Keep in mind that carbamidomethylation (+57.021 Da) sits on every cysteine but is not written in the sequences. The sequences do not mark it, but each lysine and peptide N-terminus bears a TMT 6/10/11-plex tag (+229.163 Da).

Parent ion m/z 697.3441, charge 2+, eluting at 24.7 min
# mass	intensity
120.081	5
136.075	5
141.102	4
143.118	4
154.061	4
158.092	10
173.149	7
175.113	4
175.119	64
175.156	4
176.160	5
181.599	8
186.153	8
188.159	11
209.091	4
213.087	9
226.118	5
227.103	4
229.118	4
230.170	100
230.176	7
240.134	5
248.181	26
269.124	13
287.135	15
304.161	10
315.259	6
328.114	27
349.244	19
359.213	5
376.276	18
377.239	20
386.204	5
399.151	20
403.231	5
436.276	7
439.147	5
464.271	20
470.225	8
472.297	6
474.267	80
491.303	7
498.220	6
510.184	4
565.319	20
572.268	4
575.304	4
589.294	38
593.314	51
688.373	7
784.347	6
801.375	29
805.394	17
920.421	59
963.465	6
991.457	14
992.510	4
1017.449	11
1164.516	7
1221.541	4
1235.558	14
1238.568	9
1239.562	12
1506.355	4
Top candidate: FSEPDDAVER
Confidence: confident, 99%
Mods: only the fixed ones
Chemical formula: C57[13C]4H93N14[15N]O22
Calculated monoisotopic mass: 1392.6724 Da
Explained intensity: 74%
Measured neutral mass: 1392.674 Da
Order taken from the database: P4-D5
Peak labels:
230.170 → cleaved tag
474.267 → y4
175.119 → y1
920.421 → b6
593.314 → b3
589.294 → y5
801.375 → y7
328.114 → internal PDD
464.271 → b2
377.239 → b1
399.151 → internal PDDA
565.319 → a3
349.244 → a1
805.394 → b5
287.135 → y2-NH3
991.457 → b7
1017.449 → y9
158.092 → y1-NH3
304.161 → y2
213.087 → internal PD
436.276 → a2
784.347 → y7-NH3
963.465 → a7
498.220 → internal PDDAV
120.081 → imm(F)
403.231 → y3
386.204 → y3-NH3
572.268 → y5-NH3
209.091 → internal EP-H2O
227.103 → internal EP
575.304 → b3-H2O
229.118 → internal VE

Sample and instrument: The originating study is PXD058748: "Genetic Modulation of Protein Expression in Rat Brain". Taxon: Rattus norvegicus. Sample details: material: whole brain. Digestion of the proteins employed trypsin. The spectra come from Orbitrap Fusion, and fragmentation was by HCD.